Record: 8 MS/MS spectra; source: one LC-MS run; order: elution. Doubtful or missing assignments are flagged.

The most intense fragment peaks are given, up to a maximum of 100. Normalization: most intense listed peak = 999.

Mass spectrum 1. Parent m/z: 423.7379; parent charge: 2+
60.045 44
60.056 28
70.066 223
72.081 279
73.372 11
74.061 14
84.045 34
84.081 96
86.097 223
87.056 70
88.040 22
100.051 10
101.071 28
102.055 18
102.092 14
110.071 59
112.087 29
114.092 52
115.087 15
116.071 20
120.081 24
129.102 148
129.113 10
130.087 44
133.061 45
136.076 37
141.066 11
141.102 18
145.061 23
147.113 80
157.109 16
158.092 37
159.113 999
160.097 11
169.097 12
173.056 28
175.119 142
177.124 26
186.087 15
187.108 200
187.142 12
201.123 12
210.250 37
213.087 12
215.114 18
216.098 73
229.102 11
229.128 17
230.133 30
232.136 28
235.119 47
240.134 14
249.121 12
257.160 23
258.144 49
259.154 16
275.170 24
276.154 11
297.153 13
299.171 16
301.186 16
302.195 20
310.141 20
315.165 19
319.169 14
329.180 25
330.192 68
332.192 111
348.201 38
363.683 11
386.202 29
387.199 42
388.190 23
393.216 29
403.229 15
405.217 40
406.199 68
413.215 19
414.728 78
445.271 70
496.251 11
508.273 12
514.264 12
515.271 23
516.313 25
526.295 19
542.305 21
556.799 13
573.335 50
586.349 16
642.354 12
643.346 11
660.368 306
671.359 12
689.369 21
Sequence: SVSGALGQK
P(correct): 0.99
Observed mass: 845.461 Da
Peptide ends: one end was not made by the enzyme
Assigned peaks: [(60.045, "a1"), (72.081, "immonium V"), (84.045, "immonium Q-NH3"), (84.081, "immonium K-NH3"), (86.097, "immonium L/I"), (101.071, "immonium Q"), (129.102, "y1-H2O"), (130.087, "y1-NH3"), (145.061, "SG internal"), (147.113, "y1"), (158.092, "GQ-CO internal"), (159.113, "a2"), (169.097, "b2-H2O"), (186.087, "GQ internal"), (187.108, "b2"), (216.098, "SGA internal"), (257.160, "y2-H2O"), (258.144, "y2-NH3"), (275.170, "y2"), (299.171, "LGQ internal"), (315.165, "y3-NH3"), (329.180, "SGAL internal"), (332.192, "y3"), (414.728, "precursor-H2O++"), (445.271, "y4"), (516.313, "y5"), (573.335, "y6"), (642.354, "y7-H2O"), (643.346, "y7-NH3"), (660.368, "y7")]

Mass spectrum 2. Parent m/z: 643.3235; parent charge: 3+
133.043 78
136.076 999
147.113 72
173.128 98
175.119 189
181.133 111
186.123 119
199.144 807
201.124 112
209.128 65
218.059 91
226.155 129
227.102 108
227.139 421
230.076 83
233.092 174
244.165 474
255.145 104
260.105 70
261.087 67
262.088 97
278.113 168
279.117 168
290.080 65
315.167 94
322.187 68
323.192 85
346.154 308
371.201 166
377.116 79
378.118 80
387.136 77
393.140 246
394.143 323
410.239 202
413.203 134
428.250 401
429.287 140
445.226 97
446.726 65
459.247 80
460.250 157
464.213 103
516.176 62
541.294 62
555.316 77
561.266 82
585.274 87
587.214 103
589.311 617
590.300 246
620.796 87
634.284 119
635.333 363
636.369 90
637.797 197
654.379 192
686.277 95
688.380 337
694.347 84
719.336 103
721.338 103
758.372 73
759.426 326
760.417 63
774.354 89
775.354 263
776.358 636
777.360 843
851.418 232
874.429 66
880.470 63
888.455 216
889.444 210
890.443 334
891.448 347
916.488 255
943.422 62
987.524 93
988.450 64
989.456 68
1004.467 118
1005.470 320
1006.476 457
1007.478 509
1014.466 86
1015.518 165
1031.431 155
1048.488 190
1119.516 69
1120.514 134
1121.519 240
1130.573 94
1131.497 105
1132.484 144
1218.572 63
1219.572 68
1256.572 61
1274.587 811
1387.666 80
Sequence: [Delta:H(2)C(2)]-VTGEKLPEC[Carbamidomethyl]EAVC[Carbamidomethyl]GKPK
P(correct): 0.80
Close rivals: something else (prob. 0.20)
Observed mass: 1926.949 Da
Assigned peaks: [(133.043, "immonium C(cam)"), (147.113, "y1"), (199.144, "a2"), (209.128, "b2-H2O"), (226.155, "y2-H2O"), (227.139, "b2"), (244.165, "y2"), (315.167, "GEK internal"), (346.154, "C[Carbamidomethyl]GK internal"), (387.136, "PEC[Carbamidomethyl] internal"), (413.203, "b4"), (428.250, "GEKL internal"), (429.287, "y4"), (516.176, "PEC[Carbamidomethyl]E internal"), (541.294, "b5"), (585.274, "b10++"), (587.214, "PEC[Carbamidomethyl]EA internal"), (589.311, "y5"), (620.796, "b11++"), (636.369, "b6-H2O"), (637.797, "y11++"), (654.379, "b6"), (686.277, "PEC[Carbamidomethyl]EAV internal"), (688.380, "y6"), (694.347, "y12++"), (758.372, "y13++"), (759.426, "y7"), (851.418, "y15++"), (880.470, "b8"), (888.455, "y8"), (1048.488, "y9"), (1256.572, "y11-H2O"), (1274.587, "y11"), (1387.666, "y12")]

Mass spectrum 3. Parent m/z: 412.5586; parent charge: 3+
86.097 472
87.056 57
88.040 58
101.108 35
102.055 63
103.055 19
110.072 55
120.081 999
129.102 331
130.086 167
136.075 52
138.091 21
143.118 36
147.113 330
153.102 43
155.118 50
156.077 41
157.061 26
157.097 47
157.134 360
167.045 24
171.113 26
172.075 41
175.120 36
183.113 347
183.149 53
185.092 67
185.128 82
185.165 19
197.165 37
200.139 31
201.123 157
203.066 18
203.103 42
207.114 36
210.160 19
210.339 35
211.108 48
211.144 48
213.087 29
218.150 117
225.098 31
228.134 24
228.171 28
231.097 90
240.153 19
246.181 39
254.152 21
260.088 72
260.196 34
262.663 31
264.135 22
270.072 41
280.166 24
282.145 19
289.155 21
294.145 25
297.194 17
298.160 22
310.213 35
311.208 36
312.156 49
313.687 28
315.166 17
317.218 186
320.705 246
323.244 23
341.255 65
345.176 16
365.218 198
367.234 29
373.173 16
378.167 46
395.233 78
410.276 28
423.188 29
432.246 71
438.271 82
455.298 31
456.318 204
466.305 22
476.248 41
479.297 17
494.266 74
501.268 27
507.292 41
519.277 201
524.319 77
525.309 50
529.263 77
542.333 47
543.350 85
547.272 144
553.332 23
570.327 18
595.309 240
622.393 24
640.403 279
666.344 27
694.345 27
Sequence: KVLNSFS[Formyl]DGLK
P(correct): 0.85
Close rivals: something else (prob. 0.15)
Observed mass: 1234.654 Da
Assigned peaks: [(86.097, "immonium L/I"), (87.056, "immonium N"), (88.040, "immonium D"), (101.108, "a1"), (120.081, "immonium F"), (129.102, "y1-H2O"), (130.086, "y1-NH3"), (147.113, "y1"), (210.160, "b2-H2O"), (211.144, "b2-NH3"), (228.171, "b2"), (260.196, "y2"), (262.663, "b5-H2O++"), (315.166, "LNS internal"), (317.218, "y3"), (323.244, "b3-H2O"), (341.255, "b3"), (432.246, "y4"), (438.271, "b4-NH3"), (455.298, "b4"), (524.319, "b5-H2O"), (529.263, "y5-H2O"), (542.333, "b5"), (547.272, "y5"), (694.345, "y6")]

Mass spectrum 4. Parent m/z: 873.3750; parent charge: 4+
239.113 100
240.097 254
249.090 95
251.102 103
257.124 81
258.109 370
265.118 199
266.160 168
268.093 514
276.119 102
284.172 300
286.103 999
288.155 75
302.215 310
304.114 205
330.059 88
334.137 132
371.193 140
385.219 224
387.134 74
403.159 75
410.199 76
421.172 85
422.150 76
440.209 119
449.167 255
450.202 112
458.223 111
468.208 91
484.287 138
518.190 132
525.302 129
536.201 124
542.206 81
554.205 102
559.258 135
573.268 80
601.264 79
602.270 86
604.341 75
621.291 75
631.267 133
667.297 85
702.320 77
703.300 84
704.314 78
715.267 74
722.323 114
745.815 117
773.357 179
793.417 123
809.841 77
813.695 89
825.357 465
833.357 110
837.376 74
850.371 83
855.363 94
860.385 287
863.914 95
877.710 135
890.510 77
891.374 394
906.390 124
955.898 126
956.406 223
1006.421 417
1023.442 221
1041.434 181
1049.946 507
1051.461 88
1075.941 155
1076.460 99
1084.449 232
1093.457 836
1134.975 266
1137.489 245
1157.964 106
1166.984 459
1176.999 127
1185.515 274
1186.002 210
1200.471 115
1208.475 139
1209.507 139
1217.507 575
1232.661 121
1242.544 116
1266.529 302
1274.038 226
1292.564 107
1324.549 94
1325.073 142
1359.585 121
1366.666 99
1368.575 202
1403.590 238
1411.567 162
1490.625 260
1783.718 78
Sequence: DSTYSLSSTLTM[Oxidation]SSTEYQSHENYSC[Carbamidomethyl]EVTHK via the M+2 peak
P(correct): 0.99
Observed mass: 3489.471 Da (M+2 peak)
Assigned peaks: [(239.113, "TH internal"), (249.090, "TM[Oxidation] internal"), (251.102, "YS internal"), (265.118, "TY internal"), (266.160, "y2-H2O"), (276.119, "a3"), (284.172, "y2"), (286.103, "b3-H2O"), (288.155, "SLS internal"), (304.114, "b3"), (385.219, "y3"), (403.159, "EYQ-H2O internal"), (421.172, "EYQ internal"), (449.167, "b4-H2O"), (484.287, "y4"), (536.201, "b5-H2O"), (554.205, "b5"), (667.297, "b6"), (745.815, "y12++"), (773.357, "y6"), (809.841, "y13++"), (860.385, "y7"), (891.374, "y14++"), (955.898, "y15++"), (956.406, "y15++ 13C"), (1006.421, "y16++"), (1023.442, "y8"), (1041.434, "y17-NH3++"), (1049.946, "y17++"), (1084.449, "y18-H2O++"), (1093.457, "y18++"), (1134.975, "y19-CH4SO++"), (1137.489, "y9"), (1157.964, "y19-H2O++"), (1166.984, "y19++"), (1208.475, "y20-H2O++"), (1217.507, "y20++"), (1266.529, "y10"), (1274.038, "y21++"), (1292.564, "y22-CH4SO++"), (1324.549, "y22++"), (1359.585, "y23-NH3++"), (1403.590, "y11"), (1490.625, "y12")]

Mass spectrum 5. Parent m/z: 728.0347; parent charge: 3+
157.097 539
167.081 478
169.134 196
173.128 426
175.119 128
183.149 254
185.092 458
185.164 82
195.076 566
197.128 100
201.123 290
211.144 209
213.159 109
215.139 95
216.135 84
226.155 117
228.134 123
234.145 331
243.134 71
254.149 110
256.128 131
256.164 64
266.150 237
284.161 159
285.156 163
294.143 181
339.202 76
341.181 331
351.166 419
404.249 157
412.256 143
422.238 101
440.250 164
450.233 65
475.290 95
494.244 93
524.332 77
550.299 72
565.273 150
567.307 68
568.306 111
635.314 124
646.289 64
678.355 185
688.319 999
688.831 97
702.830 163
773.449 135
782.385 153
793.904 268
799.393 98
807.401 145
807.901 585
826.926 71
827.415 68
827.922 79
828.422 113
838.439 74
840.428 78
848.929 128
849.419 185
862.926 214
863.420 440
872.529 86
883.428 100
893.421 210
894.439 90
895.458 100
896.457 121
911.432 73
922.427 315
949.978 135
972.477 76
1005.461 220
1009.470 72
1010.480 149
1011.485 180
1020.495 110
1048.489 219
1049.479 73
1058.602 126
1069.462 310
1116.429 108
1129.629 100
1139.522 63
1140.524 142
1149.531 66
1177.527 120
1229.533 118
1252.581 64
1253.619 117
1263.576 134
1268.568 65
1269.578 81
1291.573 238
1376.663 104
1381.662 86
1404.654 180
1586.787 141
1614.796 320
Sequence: SPVGVQPILNEHT[Formyl]FC[Carbamidomethyl]AGLSK
P(correct): 0.90
Observed mass: 2181.082 Da
Assigned peaks: [(157.097, "a2"), (167.081, "b2-H2O"), (185.092, "b2"), (216.135, "y2-H2O"), (234.145, "y2"), (254.149, "PVG internal"), (256.164, "a3"), (266.150, "b3-H2O"), (284.161, "b3"), (285.156, "GVQ internal"), (339.202, "QPI internal"), (341.181, "b4"), (404.249, "y4"), (412.256, "a5"), (422.238, "b5-H2O"), (440.250, "b5"), (475.290, "y5"), (550.299, "b6-H2O"), (568.306, "b6"), (635.314, "y6"), (646.289, "y11++"), (702.830, "y12++"), (782.385, "y7"), (799.393, "y14-NH3++"), (807.901, "y14++"), (862.926, "y15-H2O++"), (863.420, "y15-NH3++"), (893.421, "y8-H2O"), (911.432, "y8"), (949.978, "y17++"), (1048.489, "y9"), (1177.527, "y10"), (1291.573, "y11"), (1404.654, "y12"), (1614.796, "y14")]

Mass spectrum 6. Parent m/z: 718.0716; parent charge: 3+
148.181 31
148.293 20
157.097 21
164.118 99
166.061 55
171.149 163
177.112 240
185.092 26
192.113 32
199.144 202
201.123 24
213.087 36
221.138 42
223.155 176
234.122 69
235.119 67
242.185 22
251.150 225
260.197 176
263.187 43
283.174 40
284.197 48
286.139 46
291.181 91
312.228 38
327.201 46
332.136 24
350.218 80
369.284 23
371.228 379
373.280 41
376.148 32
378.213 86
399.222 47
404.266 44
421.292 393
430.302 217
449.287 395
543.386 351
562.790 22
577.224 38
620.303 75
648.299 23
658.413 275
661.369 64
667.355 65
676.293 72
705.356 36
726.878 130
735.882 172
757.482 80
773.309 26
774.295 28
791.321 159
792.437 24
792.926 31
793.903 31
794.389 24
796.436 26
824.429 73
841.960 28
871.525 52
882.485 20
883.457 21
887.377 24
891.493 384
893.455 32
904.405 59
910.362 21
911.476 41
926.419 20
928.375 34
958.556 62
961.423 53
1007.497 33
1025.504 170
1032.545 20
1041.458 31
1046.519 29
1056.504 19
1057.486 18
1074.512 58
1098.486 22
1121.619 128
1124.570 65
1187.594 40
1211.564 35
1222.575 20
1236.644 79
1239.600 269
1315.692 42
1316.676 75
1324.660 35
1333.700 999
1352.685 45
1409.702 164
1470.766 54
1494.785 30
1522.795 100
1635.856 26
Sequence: IEKVVLHPDYSNVDIGLIK
P(correct): 0.99
Observed mass: 2151.193 Da
Peptide ends: one end was not made by the enzyme
Assigned peaks: [(171.149, "VV-CO internal"), (177.112, "b3-H2O++"), (185.092, "PD-CO internal"), (199.144, "VV internal"), (213.087, "PD internal"), (223.155, "LH-CO internal"), (235.119, "HP internal"), (242.185, "y2-H2O"), (251.150, "LH internal"), (260.197, "y2"), (284.197, "IGL internal"), (286.139, "DIG internal"), (312.228, "VVL internal"), (350.218, "VLH internal"), (371.228, "b3"), (373.280, "y3"), (376.148, "PDY internal"), (399.222, "DIGL internal"), (430.302, "y4"), (449.287, "VVLH internal"), (543.386, "y5"), (577.224, "PDYSN internal"), (658.413, "y6"), (667.355, "y12++"), (676.293, "PDYSNV internal"), (726.878, "y13-H2O++"), (735.882, "y13++"), (757.482, "y7"), (841.960, "y15++"), (871.525, "y8"), (882.485, "y16-H2O++"), (891.493, "y16++"), (958.556, "y9"), (1121.619, "y10"), (1236.644, "y11"), (1315.692, "y12-H2O"), (1316.676, "y12-NH3"), (1333.700, "y12"), (1470.766, "y13"), (1494.785, "b13")]

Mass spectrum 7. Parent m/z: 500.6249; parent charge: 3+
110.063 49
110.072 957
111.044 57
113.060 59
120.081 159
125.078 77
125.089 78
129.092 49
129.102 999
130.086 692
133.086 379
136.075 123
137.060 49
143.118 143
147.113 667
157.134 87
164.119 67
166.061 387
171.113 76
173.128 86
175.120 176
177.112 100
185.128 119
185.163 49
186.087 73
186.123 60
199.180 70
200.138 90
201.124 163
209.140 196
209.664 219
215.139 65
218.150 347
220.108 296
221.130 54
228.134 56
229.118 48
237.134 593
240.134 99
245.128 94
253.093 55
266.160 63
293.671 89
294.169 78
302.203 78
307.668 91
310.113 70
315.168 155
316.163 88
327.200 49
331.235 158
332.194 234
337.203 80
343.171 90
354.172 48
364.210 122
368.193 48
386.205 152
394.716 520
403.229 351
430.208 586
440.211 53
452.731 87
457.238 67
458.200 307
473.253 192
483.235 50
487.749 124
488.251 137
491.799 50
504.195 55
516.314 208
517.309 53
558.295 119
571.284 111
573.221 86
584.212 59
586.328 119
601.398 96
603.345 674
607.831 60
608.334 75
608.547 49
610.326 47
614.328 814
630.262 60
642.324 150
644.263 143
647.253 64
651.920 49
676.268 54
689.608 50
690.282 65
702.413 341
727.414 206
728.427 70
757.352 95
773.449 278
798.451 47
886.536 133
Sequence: ALLAYAVALAGNQPK
P(correct): 0.35
Close rivals: something else (prob. 0.65)
Observed mass: 1498.853 Da
Assigned peaks: [(129.102, "y1-H2O"), (130.086, "y1-NH3"), (136.075, "immonium Y"), (147.113, "y1"), (157.134, "a2"), (185.128, "b2"), (307.668, "y6++"), (364.210, "y7++"), (603.345, "b6"), (614.328, "y6"), (702.413, "b7"), (727.414, "y7"), (773.449, "b8"), (798.451, "y8"), (886.536, "b9")]

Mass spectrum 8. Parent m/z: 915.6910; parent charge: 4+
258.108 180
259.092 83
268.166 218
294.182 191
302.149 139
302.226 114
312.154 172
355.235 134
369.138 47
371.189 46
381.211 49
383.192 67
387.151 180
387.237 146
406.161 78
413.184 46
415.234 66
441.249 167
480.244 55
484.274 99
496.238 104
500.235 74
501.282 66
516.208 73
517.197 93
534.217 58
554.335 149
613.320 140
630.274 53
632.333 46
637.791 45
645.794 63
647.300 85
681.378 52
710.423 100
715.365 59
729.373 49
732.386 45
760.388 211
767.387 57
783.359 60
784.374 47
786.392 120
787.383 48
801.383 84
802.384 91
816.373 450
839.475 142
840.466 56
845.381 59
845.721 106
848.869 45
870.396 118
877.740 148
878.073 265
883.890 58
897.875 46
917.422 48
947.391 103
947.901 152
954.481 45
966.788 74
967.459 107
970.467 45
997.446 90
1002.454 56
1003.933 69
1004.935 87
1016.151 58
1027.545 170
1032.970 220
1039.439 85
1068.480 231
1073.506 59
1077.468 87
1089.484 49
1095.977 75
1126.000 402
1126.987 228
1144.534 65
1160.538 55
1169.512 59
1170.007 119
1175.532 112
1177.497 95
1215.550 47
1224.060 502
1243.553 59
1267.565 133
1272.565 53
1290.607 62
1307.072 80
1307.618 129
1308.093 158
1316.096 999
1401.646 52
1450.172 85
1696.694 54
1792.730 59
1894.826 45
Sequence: LLQEEFPGIPSPVDAAVECHRGECQDEGVLFFK
P(correct): 0.90
Observed mass: 3658.735 Da
Assigned peaks: [(294.182, "y2"), (355.235, "b3"), (441.249, "y3"), (484.274, "b4"), (554.335, "y4"), (613.320, "b5"), (710.423, "y6"), (760.388, "b6"), (839.475, "y7"), (954.481, "y8"), (967.459, "y27+++"), (1027.545, "b9"), (1126.987, "y20++"), (1308.093, "y24-H2O++")]

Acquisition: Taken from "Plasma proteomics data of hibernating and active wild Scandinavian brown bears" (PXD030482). The sample was obtained from Ursus arctos arctos. Experimental condition: material: blood plasma (EDTA); extract: 50K MWCO filter permeate. The sample was digested using trypsin. MS instrument: Q Exactive HF | fragmentation: HCD.